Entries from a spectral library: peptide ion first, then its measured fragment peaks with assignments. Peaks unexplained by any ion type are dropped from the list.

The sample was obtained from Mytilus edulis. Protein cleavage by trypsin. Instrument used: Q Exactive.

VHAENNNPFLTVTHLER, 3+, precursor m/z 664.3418
173.128 6 internal TV-28
175.119 28 y1
184.108 5 internal NP-28
201.123 8 internal TV
209.103 5 internal HA
212.103 7 internal NP
217.133 9 internal PF-28
229.094 5 internal NN
237.135 40 b2
239.114 5 internal TH
245.128 7 internal PF
304.159 4 y2
308.171 15 b3
381.165 4 b7-18^2+
381.660 6 b7-17^2+
390.174 8 b7^2+
417.245 7 y3
554.306 24 y4
648.275 5 b6-17
655.348 58 y5
754.420 39 y6
762.318 15 b7-17
779.339 61 b7
855.466 100 y7
968.549 67 y8
1115.616 27 y9
1212.681 37 y10
Confidence: confident